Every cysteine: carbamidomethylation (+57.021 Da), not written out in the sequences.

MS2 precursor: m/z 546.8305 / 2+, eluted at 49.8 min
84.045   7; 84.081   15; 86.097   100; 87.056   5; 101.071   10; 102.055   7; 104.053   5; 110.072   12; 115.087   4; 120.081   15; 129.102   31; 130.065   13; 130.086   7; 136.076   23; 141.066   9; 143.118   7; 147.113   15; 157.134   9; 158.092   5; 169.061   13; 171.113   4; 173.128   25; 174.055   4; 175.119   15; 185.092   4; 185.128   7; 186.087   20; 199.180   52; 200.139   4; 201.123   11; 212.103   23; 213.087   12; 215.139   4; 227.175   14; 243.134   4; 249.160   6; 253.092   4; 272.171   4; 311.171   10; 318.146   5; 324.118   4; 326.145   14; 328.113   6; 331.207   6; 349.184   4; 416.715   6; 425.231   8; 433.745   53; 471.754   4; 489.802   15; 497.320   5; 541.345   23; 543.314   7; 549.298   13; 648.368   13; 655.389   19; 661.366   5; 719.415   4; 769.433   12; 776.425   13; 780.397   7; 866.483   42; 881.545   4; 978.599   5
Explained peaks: 175.119 is y1+ +R, 331.207 is y3+ +GV, 541.345 is y5+ +PI, 655.389 is y6+ +N, 769.433 is y7+ +N, 866.483 is y8+ +P, 433.745 is y8++, 227.175 is b2+ +LI, 158.092 is y1-NH3+, 425.231 is y8-NH3++, 199.180 is a2+, 143.118 is internal IG-CO, 171.113 is internal IG, 212.103 is internal PN, 326.145 is internal PNN, 86.097 is imm(L/I), 87.056 is imm(N)
Top hit: LIPNNPIGVR (99%)
Precursor error: +1.2 ppm | Explained intensity: 48% | Backbone bonds with an ion: 6 of 9 | Neutral mass: 1091.646 Da

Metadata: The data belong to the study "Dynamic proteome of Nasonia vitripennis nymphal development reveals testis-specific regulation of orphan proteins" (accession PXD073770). The sample is from Nasonia vitripennis. Protein cleavage by trypsin. The mass spectrometer was Q Exactive HF.